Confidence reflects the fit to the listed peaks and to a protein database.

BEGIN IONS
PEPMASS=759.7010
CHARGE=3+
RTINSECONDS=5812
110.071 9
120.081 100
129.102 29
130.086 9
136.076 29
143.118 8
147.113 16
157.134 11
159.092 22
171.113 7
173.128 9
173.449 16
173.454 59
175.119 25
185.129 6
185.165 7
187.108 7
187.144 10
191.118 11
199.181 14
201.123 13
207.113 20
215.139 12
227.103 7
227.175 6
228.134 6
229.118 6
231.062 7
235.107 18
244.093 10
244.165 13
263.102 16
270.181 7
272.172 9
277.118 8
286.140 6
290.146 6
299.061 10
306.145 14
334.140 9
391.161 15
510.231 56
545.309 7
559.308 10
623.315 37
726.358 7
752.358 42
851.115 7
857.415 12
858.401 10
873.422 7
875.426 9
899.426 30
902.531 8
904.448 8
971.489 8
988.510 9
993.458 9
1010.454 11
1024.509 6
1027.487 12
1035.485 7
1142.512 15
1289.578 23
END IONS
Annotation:
mz,ion
175.119,y1 +R
290.146,y2 +D
510.231,y4 +GY
623.315,y5 +L
752.358,y6 +E
899.426,y7 +F
1027.487,y8 +Q
1142.512,y9 +D
1289.578,y10 +F
545.309,b5
875.426,b8 +DNT
988.510,b9 +I
1010.454,y8-NH3
857.415,b8-H2O
858.401,b8-NH3
971.489,b9-NH3
143.118,internal GI-CO
171.113,internal GI
187.144,internal TI-CO
201.123,internal LD-CO
215.139,internal TI
228.134,internal IN
229.118,internal LD
235.107,internal FD-CO
244.093,internal DQ
263.102,internal FD
277.118,internal FE
391.161,internal FDQ
120.081,imm. F
136.076,imm. Y
Putative peptide: FGINLDNTIFDQFELGYDR (very strong, 99%)
Mods: none; Formula: C104H149N25O33; Precursor mass error: +2.7 ppm; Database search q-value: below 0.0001; From protein: Outer membrane peptidoglycan-binding protein (SMUL_2633, A0AA86ANZ5); Protein positions: 51-69; Protein's organism: Sulfurospirillum multivorans; Precursor neutral mass: 2276.081 Da; Residues whose order the peaks leave open: F1-L5, D6-T8, G16-Y17

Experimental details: Species listed for the study: Sulfurospirillum multivorans and Sulfurospirillum cavolei NBRC 109482. Proteomics of Sulfurospirillum multivorans and Sulfurospirillum cavolei to study fermentative hydrogen production. Cells were grown on pyruvate alone (fermentation) or pyruvate with fumarate as electron acceptor (respiration), and their proteomes were compared to identify the hydrogenase and enzymes involved in fermentation. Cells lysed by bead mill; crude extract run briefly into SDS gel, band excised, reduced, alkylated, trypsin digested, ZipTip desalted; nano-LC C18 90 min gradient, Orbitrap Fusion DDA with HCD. Recorded for this sample: material: cells; extract: crude extract, short SDS gel cleanup. The proteins were cleaved with trypsin. Peptides were fragmented with HCD and the spectra were recorded on Orbitrap Fusion.